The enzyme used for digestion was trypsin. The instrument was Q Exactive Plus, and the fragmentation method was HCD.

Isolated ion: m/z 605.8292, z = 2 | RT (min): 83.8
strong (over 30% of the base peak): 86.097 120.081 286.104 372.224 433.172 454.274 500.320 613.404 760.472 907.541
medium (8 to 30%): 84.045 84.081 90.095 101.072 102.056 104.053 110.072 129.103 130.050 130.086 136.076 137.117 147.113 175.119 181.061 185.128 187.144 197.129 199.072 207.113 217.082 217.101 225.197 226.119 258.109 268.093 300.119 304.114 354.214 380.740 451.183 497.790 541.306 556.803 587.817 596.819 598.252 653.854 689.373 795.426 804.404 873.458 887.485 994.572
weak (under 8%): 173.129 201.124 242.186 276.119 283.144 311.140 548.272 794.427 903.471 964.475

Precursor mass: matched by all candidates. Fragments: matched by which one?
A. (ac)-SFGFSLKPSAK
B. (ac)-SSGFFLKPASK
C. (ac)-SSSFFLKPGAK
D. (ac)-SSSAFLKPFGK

It's C: (ac)-SSSFFLKPGAK.

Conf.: very strong
What each peak is:
immonium K-NH3	84.08
immonium L/I	86.10
a1	102.06
immonium F	120.08
y1-H2O	129.10
b1	130.05
y1-NH3	130.09
y1	147.11
b2-H2O	199.07
y2-NH3	201.12
b2	217.08
internal-PGA	226.12
internal-LK	242.19
a3	276.12
b3-H2O	286.10
b3	304.11
y4-H2O	354.21
y4	372.22
y7 2+	380.74
b4-H2O	433.17
b4	451.18
y8 2+	454.27
y9 2+	497.79
y5	500.32
y10 2+	541.31
p-H2O 2+	596.82
b5	598.25
y6	613.40
y7	760.47
y8	907.54
y9	994.57